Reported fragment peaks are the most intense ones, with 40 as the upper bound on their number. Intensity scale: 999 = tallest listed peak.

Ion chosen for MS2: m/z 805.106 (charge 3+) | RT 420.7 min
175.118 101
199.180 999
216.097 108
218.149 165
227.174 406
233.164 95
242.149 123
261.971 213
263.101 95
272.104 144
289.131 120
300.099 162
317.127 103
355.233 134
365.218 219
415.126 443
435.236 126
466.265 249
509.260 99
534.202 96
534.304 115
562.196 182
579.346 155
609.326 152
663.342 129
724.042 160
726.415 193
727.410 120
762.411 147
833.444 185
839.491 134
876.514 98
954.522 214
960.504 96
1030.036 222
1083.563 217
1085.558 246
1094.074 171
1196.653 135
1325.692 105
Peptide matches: {"LLQSQDKFKELEDLFLTFAK": "99%"}
Elemental formula: C113H177N25O33
Intensity explained: 64%
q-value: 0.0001
From protein: SH3 domain-containing protein (TRIADDRAFT_59818, B3S6I6)
Location: 2025-2044
Residues the ladder does not order: S4-F8, A19-K20
Fragment annotation: a2+ (199.180) | int(QS) (216.097) | y2+ (218.149) | b2+ (227.174) | int(LQ) (242.149) | b3+ (355.233) | y3+ (365.218) | y4+ (466.265) | y5+ (579.346) | b10++ (609.326) | y11++ (663.342) | y6+ (726.415) | y12++ (727.410) | y7+ (839.491) | y8+ (954.522) | b8+ (960.504) | y17++ (1030.036) | y9+ (1083.563) | y18-NH3++ (1085.558) | y18++ (1094.074) | y10+ (1196.653) | y11+ (1325.692)

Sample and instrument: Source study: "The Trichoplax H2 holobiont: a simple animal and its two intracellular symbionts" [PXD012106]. Sample from Trichoplax sp. H2. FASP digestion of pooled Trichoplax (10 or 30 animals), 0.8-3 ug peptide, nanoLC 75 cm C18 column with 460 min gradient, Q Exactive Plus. Proteins were proteolysed with trypsin. Note that fragmentation was by HCD.